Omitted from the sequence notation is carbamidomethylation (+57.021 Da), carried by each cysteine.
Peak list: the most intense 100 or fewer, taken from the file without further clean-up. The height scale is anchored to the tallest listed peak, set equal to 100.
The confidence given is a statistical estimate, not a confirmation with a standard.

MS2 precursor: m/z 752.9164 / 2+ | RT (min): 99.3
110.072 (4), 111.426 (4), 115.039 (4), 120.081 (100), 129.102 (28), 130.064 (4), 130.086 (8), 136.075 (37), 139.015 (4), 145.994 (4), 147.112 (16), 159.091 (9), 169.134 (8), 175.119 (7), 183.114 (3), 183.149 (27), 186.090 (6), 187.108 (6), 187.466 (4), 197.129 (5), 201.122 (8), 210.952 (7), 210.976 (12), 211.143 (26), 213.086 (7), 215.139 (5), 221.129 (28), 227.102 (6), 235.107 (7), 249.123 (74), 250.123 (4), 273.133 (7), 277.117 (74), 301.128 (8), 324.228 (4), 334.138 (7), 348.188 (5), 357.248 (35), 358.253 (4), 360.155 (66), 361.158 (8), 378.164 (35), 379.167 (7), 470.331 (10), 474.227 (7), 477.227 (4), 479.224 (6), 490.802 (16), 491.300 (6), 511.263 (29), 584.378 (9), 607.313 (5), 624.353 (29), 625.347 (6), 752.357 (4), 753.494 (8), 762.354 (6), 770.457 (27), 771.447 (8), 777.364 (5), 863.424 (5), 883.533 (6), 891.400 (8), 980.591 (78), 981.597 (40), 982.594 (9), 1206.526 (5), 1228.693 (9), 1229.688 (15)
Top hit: FETFPIWNIPLK - 0.50; alternatively FETFPIWNLPLK - 0.50
Leucine and isoleucine cannot be told apart here.
Measured neutral mass: 1503.818 Da
Explained peaks for the leading candidate: 147.112: y1 +K, 357.248: y3 +PL, 470.331: y4 +I, 584.378: y5 +N, 770.457: y6 +W, 883.533: y7 +I, 980.591: y8 +P, 490.802: y8(2+), 1228.693: y10 +TF, 277.117: b2 +FE, 378.164: b3 +T, 129.102: y1-H2O, 130.086: y1-NH3, 360.155: b3-H2O, 249.123: a2, 183.149: int PI-CO, 211.143: int PI, 273.133: int WN-CO, 301.128: int WN, 324.228: int IPL, 511.263: int PIWN, 120.081: imm F, 159.091: imm W, 358.253: y3 iso1, 361.158: b3-H2O iso1, 379.167: b3 iso1, 491.300: y8(2+) iso1, 981.597: y8 iso1, 982.594: y8 iso2

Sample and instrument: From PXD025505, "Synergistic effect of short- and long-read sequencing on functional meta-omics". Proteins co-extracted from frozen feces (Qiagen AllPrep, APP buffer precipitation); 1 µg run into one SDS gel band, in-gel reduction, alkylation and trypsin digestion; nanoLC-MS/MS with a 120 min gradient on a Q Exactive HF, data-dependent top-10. The sample was digested using trypsin. The peptides were measured on Q Exactive HF.